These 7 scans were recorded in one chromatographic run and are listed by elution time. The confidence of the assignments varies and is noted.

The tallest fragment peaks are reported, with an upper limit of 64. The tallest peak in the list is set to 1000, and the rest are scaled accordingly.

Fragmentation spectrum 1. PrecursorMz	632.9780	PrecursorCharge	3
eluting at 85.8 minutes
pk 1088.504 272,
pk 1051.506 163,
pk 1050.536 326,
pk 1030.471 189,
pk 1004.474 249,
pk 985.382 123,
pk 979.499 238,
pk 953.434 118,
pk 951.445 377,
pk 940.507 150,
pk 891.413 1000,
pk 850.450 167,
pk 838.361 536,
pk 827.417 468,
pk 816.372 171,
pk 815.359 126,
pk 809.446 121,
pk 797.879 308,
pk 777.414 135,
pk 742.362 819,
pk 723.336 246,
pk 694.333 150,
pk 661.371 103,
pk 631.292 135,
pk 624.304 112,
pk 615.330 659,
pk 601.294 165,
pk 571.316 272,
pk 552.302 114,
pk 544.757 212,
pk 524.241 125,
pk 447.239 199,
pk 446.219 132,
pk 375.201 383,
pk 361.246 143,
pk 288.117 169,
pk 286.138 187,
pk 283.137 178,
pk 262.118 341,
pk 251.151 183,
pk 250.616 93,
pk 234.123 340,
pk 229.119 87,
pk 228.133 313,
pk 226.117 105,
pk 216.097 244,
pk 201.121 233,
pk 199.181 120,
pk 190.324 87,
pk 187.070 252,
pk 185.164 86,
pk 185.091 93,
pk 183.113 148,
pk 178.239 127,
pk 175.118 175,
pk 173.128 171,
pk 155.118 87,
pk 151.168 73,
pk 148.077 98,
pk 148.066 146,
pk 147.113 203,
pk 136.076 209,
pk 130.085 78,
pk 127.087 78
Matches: {"GEVQPANLHIN(+0.98)GDYNVR": "99%"}
Matched intensity: 28%
Peaks accounted for:
pk 1088.504 272 "y9",
pk 1051.506 163 "?",
pk 1050.536 326 "?",
pk 1030.471 189 "?",
pk 1004.474 249 "?",
pk 985.382 123 "?",
pk 979.499 238 "?",
pk 953.434 118 "?",
pk 951.445 377 "y8",
pk 940.507 150 "?",
pk 891.413 1000 "?",
pk 850.450 167 "?",
pk 838.361 536 "y7",
pk 827.417 468 "?",
pk 816.372 171 "?",
pk 815.359 126 "?",
pk 809.446 121 "?",
pk 797.879 308 "y14-NH3^2+",
pk 777.414 135 "?",
pk 742.362 819 "y13^2+",
pk 723.336 246 "y6",
pk 694.333 150 "?",
pk 661.371 103 "?",
pk 631.292 135 "?",
pk 624.304 112 "?",
pk 615.330 659 "?",
pk 601.294 165 "y10^2+",
pk 571.316 272 "?",
pk 552.302 114 "?",
pk 544.757 212 "y9^2+",
pk 524.241 125 "?",
pk 447.239 199 "?",
pk 446.219 132 "?",
pk 375.201 383 "?",
pk 361.246 143 "?",
pk 288.117 169 "?",
pk 286.138 187 "b3",
pk 283.137 178 "int PAN",
pk 262.118 341 "?",
pk 251.151 183 "?",
pk 250.616 93 "?",
pk 234.123 340 "?",
pk 229.119 87 "?",
pk 228.133 313 "?",
pk 226.117 105 "?",
pk 216.097 244 "?",
pk 201.121 233 "?",
pk 199.181 120 "?",
pk 190.324 87 "?",
pk 187.070 252 "b2",
pk 185.164 86 "?",
pk 185.091 93 "?",
pk 183.113 148 "?",
pk 178.239 127 "?",
pk 175.118 175 "y1",
pk 173.128 171 "?",
pk 155.118 87 "?",
pk 151.168 73 "?",
pk 148.077 98 "?",
pk 148.066 146 "?",
pk 147.113 203 "?",
pk 136.076 209 "immonium Y",
pk 130.085 78 "?",
pk 127.087 78 "?"

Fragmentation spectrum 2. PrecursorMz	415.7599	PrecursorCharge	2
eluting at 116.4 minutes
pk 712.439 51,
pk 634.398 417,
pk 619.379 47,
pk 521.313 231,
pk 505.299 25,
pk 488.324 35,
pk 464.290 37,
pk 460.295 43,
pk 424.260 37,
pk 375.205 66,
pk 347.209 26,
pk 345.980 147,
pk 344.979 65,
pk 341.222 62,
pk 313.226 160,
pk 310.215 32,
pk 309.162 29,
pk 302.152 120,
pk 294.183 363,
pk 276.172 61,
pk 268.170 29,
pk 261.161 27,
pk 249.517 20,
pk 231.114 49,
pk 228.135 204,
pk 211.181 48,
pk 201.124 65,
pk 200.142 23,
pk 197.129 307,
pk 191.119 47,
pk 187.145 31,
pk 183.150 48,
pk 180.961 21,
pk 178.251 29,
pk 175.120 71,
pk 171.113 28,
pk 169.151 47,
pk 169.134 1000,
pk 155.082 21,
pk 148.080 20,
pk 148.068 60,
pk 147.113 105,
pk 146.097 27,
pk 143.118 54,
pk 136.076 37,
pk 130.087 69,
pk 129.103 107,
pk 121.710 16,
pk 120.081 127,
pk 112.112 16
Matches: {"(+26.02)-AVIGGIFK": "85%"}
Matched intensity: 69%
Peaks accounted for:
pk 712.439 51 "?",
pk 634.398 417 "y6",
pk 619.379 47 "?",
pk 521.313 231 "y5",
pk 505.299 25 "?",
pk 488.324 35 "?",
pk 464.290 37 "y4",
pk 460.295 43 "?",
pk 424.260 37 "b5",
pk 375.205 66 "int GGIF",
pk 347.209 26 "?",
pk 345.980 147 "?",
pk 344.979 65 "?",
pk 341.222 62 "int IGGI",
pk 313.226 160 "?",
pk 310.215 32 "b3",
pk 309.162 29 "?",
pk 302.152 120 "?",
pk 294.183 363 "y2",
pk 276.172 61 "y2-H2O",
pk 268.170 29 "?",
pk 261.161 27 "y5^2+",
pk 249.517 20 "?",
pk 231.114 49 "?",
pk 228.135 204 "int IGG",
pk 211.181 48 "?",
pk 201.124 65 "?",
pk 200.142 23 "?",
pk 197.129 307 "b2",
pk 191.119 47 "?",
pk 187.145 31 "?",
pk 183.150 48 "?",
pk 180.961 21 "?",
pk 178.251 29 "?",
pk 175.120 71 "?",
pk 171.113 28 "int IG",
pk 169.151 47 "?",
pk 169.134 1000 "a2",
pk 155.082 21 "?",
pk 148.080 20 "?",
pk 148.068 60 "?",
pk 147.113 105 "y1",
pk 146.097 27 "?",
pk 143.118 54 "int IG-CO",
pk 136.076 37 "?",
pk 130.087 69 "y1-NH3",
pk 129.103 107 "y1-H2O",
pk 121.710 16 "?",
pk 120.081 127 "immonium F",
pk 112.112 16 "?"

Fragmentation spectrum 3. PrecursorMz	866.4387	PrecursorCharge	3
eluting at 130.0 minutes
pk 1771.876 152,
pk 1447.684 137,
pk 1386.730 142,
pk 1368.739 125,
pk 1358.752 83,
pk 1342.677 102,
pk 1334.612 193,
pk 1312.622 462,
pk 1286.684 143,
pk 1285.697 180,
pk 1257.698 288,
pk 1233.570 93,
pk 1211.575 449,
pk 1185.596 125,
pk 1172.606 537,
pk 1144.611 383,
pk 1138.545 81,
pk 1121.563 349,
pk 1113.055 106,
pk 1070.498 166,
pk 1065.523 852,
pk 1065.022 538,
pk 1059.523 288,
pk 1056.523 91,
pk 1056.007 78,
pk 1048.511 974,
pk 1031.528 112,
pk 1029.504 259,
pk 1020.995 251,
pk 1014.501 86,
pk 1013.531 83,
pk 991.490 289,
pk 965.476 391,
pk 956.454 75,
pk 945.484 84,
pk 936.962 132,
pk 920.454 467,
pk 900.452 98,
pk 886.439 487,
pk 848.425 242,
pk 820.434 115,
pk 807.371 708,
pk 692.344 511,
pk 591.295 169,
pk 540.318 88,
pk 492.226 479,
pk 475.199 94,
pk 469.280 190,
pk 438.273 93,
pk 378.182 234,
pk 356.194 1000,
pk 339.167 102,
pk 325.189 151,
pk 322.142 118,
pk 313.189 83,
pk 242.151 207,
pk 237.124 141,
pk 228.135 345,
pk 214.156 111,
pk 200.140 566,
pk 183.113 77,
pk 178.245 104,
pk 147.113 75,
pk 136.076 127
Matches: not identified

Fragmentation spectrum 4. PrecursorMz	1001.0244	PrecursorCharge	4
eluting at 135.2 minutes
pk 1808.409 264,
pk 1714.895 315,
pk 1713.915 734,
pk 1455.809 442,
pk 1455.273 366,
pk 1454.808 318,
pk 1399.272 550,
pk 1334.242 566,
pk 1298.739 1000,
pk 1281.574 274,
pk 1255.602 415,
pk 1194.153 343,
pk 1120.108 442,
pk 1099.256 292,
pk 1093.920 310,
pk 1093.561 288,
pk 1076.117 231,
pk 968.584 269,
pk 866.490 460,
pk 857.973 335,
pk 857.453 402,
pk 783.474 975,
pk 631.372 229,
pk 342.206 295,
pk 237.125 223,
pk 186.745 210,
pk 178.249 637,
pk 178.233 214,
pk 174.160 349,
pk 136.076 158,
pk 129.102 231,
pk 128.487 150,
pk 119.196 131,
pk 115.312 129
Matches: {"TTANM(+15.99)AVQEEIEAPLFVQGLKPYEVEQGKPAELVVR isolated at M+1": "60%"}
Peaks accounted for:
pk 1808.409 264 "?",
pk 1714.895 315 "?",
pk 1713.915 734 "y15",
pk 1455.809 442 "?",
pk 1455.273 366 "?",
pk 1454.808 318 "?",
pk 1399.272 550 "?",
pk 1334.242 566 "y24^2+",
pk 1298.739 1000 "y23^2+",
pk 1281.574 274 "?",
pk 1255.602 415 "?",
pk 1194.153 343 "?",
pk 1120.108 442 "y20^2+",
pk 1099.256 292 "y29^3+",
pk 1093.920 310 "?",
pk 1093.561 288 "?",
pk 1076.117 231 "?",
pk 968.584 269 "y9",
pk 866.490 460 "?",
pk 857.973 335 "?",
pk 857.453 402 "y15^2+",
pk 783.474 975 "y7",
pk 631.372 229 "?",
pk 342.206 295 "?",
pk 237.125 223 "?",
pk 186.745 210 "?",
pk 178.249 637 "?",
pk 178.233 214 "?",
pk 174.160 349 "?",
pk 136.076 158 "immonium Y",
pk 129.102 231 "?",
pk 128.487 150 "?",
pk 119.196 131 "?",
pk 115.312 129 "?"

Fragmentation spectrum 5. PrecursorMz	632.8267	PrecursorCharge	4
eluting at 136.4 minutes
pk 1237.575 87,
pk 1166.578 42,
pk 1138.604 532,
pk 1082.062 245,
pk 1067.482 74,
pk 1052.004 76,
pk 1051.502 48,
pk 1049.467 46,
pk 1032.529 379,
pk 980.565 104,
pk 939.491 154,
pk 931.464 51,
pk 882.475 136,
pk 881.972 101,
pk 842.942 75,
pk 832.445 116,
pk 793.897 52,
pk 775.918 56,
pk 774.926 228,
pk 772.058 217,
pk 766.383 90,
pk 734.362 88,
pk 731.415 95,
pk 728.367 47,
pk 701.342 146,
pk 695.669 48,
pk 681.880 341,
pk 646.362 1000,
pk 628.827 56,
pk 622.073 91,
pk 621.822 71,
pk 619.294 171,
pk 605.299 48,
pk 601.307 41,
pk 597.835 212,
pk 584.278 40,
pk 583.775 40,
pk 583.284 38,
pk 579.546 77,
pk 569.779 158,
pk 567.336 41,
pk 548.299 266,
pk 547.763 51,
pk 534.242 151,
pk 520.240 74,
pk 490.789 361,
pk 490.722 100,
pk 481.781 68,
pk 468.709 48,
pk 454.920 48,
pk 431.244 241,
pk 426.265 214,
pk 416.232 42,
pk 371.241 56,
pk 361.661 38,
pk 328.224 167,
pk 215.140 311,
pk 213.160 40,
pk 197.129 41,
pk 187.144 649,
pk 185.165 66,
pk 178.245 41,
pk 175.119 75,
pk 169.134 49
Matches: {"TILVWDVDSVAPVDEGPIGRPVR with a calcium ion in place of two protons (+37.947 Da); the site is not settled": "90%"}
Peaks accounted for:
pk 1237.575 87 "b11",
pk 1166.578 42 "?",
pk 1138.604 532 "?",
pk 1082.062 245 "?",
pk 1067.482 74 "b9",
pk 1052.004 76 "y19^2+ isotope",
pk 1051.502 48 "y19^2+",
pk 1049.467 46 "b9-H2O",
pk 1032.529 379 "?",
pk 980.565 104 "y9",
pk 939.491 154 "?",
pk 931.464 51 "?",
pk 882.475 136 "y17^2+ isotope",
pk 881.972 101 "y17^2+",
pk 842.942 75 "?",
pk 832.445 116 "y16^2+",
pk 793.897 52 "?",
pk 775.918 56 "?",
pk 774.926 228 "y15^2+",
pk 772.058 217 "y21^3+",
pk 766.383 90 "?",
pk 734.362 88 "y20^3+",
pk 731.415 95 "y14^2+",
pk 728.367 47 "?",
pk 701.342 146 "y19^3+",
pk 695.669 48 "?",
pk 681.880 341 "y13^2+",
pk 646.362 1000 "y12^2+",
pk 628.827 56 "?",
pk 622.073 91 "?",
pk 621.822 71 "?",
pk 619.294 171 "?",
pk 605.299 48 "?",
pk 601.307 41 "?",
pk 597.835 212 "y11^2+",
pk 584.278 40 "?",
pk 583.775 40 "?",
pk 583.284 38 "?",
pk 579.546 77 "?",
pk 569.779 158 "?",
pk 567.336 41 "y5-NH3",
pk 548.299 266 "y10^2+",
pk 547.763 51 "?",
pk 534.242 151 "?",
pk 520.240 74 "?",
pk 490.789 361 "y9^2+",
pk 490.722 100 "?",
pk 481.781 68 "y9-H2O^2+",
pk 468.709 48 "?",
pk 454.920 48 "y13^3+",
pk 431.244 241 "y12^3+",
pk 426.265 214 "y8^2+",
pk 416.232 42 "?",
pk 371.241 56 "y3",
pk 361.661 38 "?",
pk 328.224 167 "b3",
pk 215.140 311 "b2",
pk 213.160 40 "int LV",
pk 197.129 41 "b2-H2O",
pk 187.144 649 "a2",
pk 185.165 66 "int LV-CO",
pk 178.245 41 "?",
pk 175.119 75 "y1",
pk 169.134 49 "?"

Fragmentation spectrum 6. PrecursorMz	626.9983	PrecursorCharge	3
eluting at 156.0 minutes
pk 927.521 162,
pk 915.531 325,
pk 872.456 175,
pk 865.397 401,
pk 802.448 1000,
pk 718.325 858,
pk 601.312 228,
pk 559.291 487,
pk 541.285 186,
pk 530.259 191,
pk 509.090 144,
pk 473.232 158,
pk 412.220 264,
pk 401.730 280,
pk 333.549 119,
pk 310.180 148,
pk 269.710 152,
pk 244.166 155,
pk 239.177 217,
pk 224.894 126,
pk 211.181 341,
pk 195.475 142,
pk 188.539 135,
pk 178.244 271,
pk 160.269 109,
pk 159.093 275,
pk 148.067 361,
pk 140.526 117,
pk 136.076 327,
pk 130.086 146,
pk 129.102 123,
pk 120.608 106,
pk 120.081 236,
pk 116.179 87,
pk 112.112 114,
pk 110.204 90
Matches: {"(+26.02)-VLGFC(+57.02)DFVLPADKFPK": "40%"}
Peaks accounted for:
pk 927.521 162 "?",
pk 915.531 325 "y8",
pk 872.456 175 "?",
pk 865.397 401 "b7",
pk 802.448 1000 "y7",
pk 718.325 858 "b6",
pk 601.312 228 "?",
pk 559.291 487 "int PADKF",
pk 541.285 186 "?",
pk 530.259 191 "?",
pk 509.090 144 "?",
pk 473.232 158 "?",
pk 412.220 264 "int PADK",
pk 401.730 280 "y7^2+",
pk 333.549 119 "?",
pk 310.180 148 "?",
pk 269.710 152 "?",
pk 244.166 155 "y2",
pk 239.177 217 "b2",
pk 224.894 126 "?",
pk 211.181 341 "a2",
pk 195.475 142 "?",
pk 188.539 135 "?",
pk 178.244 271 "?",
pk 160.269 109 "?",
pk 159.093 275 "?",
pk 148.067 361 "?",
pk 140.526 117 "?",
pk 136.076 327 "?",
pk 130.086 146 "y1-NH3",
pk 129.102 123 "y1-H2O",
pk 120.608 106 "?",
pk 120.081 236 "immonium F",
pk 116.179 87 "?",
pk 112.112 114 "?",
pk 110.204 90 "?"

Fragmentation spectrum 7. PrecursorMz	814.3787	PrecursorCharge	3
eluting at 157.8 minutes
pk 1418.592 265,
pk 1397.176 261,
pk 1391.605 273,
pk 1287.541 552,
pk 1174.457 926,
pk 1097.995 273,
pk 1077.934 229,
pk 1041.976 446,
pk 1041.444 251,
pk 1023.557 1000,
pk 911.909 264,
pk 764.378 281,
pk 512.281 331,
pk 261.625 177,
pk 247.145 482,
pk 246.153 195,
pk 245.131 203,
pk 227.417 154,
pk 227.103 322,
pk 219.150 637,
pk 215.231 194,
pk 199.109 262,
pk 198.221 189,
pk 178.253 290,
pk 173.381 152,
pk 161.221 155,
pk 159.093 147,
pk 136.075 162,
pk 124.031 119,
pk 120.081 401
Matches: {"VFIMENC(+57.02)EELMPEYLNFIK with a sodium ion in place of a proton (+21.982 Da); the site is not settled": "40%"}
Peaks accounted for:
pk 1418.592 265 "b11",
pk 1397.176 261 "?",
pk 1391.605 273 "?",
pk 1287.541 552 "b10",
pk 1174.457 926 "b9",
pk 1097.995 273 "y17^2+",
pk 1077.934 229 "?",
pk 1041.976 446 "?",
pk 1041.444 251 "?",
pk 1023.557 1000 "y8",
pk 911.909 264 "?",
pk 764.378 281 "?",
pk 512.281 331 "y8^2+",
pk 261.625 177 "?",
pk 247.145 482 "b2",
pk 246.153 195 "?",
pk 245.131 203 "int IM",
pk 227.417 154 "?",
pk 227.103 322 "int PE",
pk 219.150 637 "a2",
pk 215.231 194 "?",
pk 199.109 262 "int PE-CO",
pk 198.221 189 "?",
pk 178.253 290 "?",
pk 173.381 152 "?",
pk 161.221 155 "?",
pk 159.093 147 "?",
pk 136.075 162 "immonium Y",
pk 124.031 119 "?",
pk 120.081 401 "immonium F"

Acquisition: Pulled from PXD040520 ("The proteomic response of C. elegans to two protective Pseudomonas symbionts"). Organism(s): Caenorhabditis elegans. The sample: material: whole body; genotype: wild type; treatment: Escherichia coli OP50 (control); time: 12 h post L4 (young adult); medium: peptone-free medium plates. Protease: trypsin. Fragment spectra were generated by HCD and measured on Orbitrap Fusion Lumos.